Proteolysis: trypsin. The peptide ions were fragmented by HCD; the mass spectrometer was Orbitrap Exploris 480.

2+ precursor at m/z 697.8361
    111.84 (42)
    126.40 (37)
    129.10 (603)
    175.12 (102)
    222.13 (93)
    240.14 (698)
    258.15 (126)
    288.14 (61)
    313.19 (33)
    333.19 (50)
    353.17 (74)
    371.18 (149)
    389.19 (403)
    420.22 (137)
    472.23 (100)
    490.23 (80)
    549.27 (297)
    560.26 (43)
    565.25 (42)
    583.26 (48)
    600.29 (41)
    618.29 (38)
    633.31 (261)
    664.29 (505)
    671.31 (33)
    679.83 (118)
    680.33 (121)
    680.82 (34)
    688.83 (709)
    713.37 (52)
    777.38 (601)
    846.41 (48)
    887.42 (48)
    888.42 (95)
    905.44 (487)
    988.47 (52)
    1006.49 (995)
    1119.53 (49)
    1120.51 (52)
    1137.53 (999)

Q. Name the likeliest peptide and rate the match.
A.
  EKMTQLDESSAR (0.99)

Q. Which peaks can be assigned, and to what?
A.
175.12,y1
240.14,b2-H2O
258.15,b2
333.19,y3
371.18,b3-H2O
389.19,b3
420.22,y4
472.23,b4-H2O
490.23,b4
549.27,y5
560.26,y10-H2O 2+
600.29,b5-H2O
618.29,b5
633.31,y11 2+
664.29,y6
688.83,p-H2O 2+
713.37,b6-H2O
777.38,y7
846.41,b7
887.42,y8-H2O
888.42,y8-NH3
905.44,y8
988.47,y9-H2O
1006.49,y9
1120.51,y10-NH3
1137.53,y10

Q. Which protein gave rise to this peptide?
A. Methyl-accepting chemotaxis protein (DEACI_0123, A0A8S0XUJ7), residues 256 to 267.

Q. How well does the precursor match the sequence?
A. m/z calculated: 697.8326. Resulting error: +4.9 ppm.

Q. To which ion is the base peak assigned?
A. m/z 1137.53 is labelled y10, which refers to the last 10 residues (MTQLDESSAR), charge 1+.

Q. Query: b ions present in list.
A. b2, b3, b4, b5 and b7.